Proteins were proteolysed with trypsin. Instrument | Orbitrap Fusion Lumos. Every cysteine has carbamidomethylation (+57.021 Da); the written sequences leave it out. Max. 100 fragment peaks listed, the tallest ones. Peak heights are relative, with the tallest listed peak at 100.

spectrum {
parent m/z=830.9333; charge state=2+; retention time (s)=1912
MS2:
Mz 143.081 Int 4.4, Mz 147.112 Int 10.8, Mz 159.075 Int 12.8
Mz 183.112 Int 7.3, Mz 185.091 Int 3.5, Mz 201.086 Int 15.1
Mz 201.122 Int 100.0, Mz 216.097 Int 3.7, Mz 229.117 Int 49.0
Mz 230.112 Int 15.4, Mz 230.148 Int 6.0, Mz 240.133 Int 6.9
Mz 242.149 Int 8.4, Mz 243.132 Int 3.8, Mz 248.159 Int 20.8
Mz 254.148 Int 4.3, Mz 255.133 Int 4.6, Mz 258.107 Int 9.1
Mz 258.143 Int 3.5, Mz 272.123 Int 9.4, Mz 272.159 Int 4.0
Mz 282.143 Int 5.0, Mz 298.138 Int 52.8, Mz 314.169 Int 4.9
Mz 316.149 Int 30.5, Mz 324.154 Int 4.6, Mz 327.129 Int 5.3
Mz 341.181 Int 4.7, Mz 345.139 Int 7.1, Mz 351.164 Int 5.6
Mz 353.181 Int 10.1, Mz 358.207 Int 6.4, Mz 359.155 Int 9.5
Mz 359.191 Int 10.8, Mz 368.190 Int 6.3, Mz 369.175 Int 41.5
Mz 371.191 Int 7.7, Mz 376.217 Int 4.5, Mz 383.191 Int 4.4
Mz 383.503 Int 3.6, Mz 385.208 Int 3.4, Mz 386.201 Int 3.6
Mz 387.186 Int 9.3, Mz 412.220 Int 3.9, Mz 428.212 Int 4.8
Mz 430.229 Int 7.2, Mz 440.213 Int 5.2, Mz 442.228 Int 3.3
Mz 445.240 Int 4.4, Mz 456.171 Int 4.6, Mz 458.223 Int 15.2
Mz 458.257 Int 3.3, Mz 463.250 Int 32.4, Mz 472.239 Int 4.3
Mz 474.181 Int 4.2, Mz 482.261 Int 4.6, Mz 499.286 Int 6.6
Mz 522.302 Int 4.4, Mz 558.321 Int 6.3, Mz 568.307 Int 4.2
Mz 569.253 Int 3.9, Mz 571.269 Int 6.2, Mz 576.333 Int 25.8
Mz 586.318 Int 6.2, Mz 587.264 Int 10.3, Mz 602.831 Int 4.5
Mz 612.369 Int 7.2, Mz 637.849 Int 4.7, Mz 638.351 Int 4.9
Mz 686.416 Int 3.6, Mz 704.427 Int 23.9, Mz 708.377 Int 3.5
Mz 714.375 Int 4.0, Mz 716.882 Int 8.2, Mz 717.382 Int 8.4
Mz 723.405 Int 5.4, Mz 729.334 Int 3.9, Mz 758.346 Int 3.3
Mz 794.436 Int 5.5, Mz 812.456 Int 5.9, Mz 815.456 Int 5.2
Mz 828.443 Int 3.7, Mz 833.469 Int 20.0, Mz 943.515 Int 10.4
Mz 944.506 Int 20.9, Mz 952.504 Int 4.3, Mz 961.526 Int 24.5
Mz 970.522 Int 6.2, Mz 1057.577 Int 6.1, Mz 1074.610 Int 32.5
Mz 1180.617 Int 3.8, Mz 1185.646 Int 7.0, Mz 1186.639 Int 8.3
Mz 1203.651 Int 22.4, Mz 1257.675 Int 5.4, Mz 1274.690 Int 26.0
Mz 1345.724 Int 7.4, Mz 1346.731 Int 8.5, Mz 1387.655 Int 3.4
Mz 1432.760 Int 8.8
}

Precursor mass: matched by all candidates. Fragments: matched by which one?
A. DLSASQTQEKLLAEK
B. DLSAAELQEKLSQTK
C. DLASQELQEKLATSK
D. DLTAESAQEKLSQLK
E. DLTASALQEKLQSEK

B (DLSAAELQEKLSQTK). For the b and y ions, the match counts are 9 for A, 20 for B, 8 for C, 4 for D and 4 for E.

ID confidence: 0.99
Annotation: 143.081 int. AA, 147.112 y(1), 159.075 int. SA, 201.086 int. AE, 201.122 a(2), 216.097 int. SQ, 229.117 b(2), 230.112 int. QT, 230.148 y(2)-18, 240.133 int. EK-18, 242.149 int. LQ, 243.132 int. EL, 248.159 y(2), 254.148 int. LSA-18, 258.107 int. QE, 258.143 int. EK, 272.123 int. AAE, 272.159 int. LSA, 298.138 b(3)-18, 314.169 int. AEL, 316.149 b(3), 353.181 int. ELQ-18, 358.207 y(3)-18, 359.155 int. SAAE, 359.191 y(3)-17, 368.190 int. QEK-18, 369.175 b(4)-18, 371.191 int. ELQ, 376.217 y(3), 385.208 int. AAEL, 386.201 int. QEK, 387.186 b(4), 430.229 a(5), 440.213 b(5)-18, 442.228 int. AELQ, 445.240 y(4)-18, 458.223 b(5), 458.257 int. EKLS, 463.250 y(4), 499.286 int. LQEK, 558.321 y(5)-18, 569.253 b(6)-18, 576.333 y(5), 587.264 b(6), 637.849 y(11)^2+, 638.351 y(11)^2+ 13C, 686.416 y(6)-18, 704.427 y(6), 716.882 y(13)^2+, 717.382 y(13)^2+ 13C, 815.456 y(7)-18, 833.469 y(7), 943.515 y(8)-18, 944.506 y(8)-17, 961.526 y(8), 1057.577 y(9)-17, 1074.610 y(9), 1180.617 b(11)-18, 1185.646 y(10)-18, 1186.639 y(10)-18 13C, 1203.651 y(10), 1274.690 y(11), 1345.724 y(12), 1346.731 y(12) 13C, 1432.760 y(13)